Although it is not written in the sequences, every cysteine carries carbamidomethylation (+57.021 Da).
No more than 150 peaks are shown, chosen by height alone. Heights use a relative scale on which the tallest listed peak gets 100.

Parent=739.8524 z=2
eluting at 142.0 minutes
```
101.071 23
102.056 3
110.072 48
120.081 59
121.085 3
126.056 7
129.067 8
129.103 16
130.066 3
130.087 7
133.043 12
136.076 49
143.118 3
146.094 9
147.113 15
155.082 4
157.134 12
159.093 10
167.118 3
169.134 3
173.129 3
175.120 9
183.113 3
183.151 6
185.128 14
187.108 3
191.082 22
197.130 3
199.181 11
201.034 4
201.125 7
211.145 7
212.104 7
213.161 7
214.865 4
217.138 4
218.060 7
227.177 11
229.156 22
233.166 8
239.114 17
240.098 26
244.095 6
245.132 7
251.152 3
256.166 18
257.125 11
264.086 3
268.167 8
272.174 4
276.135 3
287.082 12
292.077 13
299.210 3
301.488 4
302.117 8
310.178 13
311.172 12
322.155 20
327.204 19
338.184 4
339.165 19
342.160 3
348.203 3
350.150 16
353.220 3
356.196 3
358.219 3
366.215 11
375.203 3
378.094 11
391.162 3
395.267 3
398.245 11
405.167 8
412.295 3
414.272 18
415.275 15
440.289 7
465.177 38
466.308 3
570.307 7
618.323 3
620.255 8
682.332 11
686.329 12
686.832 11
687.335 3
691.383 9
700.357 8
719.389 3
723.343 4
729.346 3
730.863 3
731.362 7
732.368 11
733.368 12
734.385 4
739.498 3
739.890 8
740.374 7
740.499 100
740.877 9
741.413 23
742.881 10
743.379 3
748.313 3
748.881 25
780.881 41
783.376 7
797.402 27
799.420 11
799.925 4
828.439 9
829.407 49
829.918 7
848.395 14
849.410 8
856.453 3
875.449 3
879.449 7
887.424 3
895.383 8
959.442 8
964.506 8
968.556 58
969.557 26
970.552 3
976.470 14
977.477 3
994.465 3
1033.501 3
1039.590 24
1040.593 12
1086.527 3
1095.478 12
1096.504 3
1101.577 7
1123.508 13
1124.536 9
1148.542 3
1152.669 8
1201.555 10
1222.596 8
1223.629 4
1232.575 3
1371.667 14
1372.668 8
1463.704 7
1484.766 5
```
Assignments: a1 (101.071) | imm(H) (110.072) | imm(F) (120.081) | imm(F) M+1 (121.085) | imm(Y) (136.076) | y2-18 (211.145) | y2 (229.156) | b2-18 (239.114) | b2-17 (240.098) | b2 (257.125) | b3-18 (338.184) | b3-17 (339.165) | int GFH (342.160) | y3-18 (348.203) | b3 (356.196) | y3 (366.215) | int QVF (375.203) | int FQD (391.162) | y5 (570.307) | prec-18^2+ (730.863) | y6 (733.368) | y7 (848.395) | y8-17 (959.442) | y8 (976.470) | y8 M+1 (977.477) | y10 (1222.596)
What it could be: {"QQVFQDYGFHPL": "90%"}
Mods: none
Molecular formula: C70H95N17O19
Matched intensity: 23%
Bond coverage: 8 of 11
Source protein: SHANK associated RH domain interactor (SHARPIN, A0A8V0XY36)
Location: 248-259
Residues the ladder does not order: G8-F9, P11-L12

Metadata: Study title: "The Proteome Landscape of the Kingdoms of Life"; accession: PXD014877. Recorded for this sample: organism: Gallus gallus; fraction: high-pH fraction 7. The sample was digested using trypsin. Tandem mass spectra were obtained on Q Exactive by means of HCD fragmentation.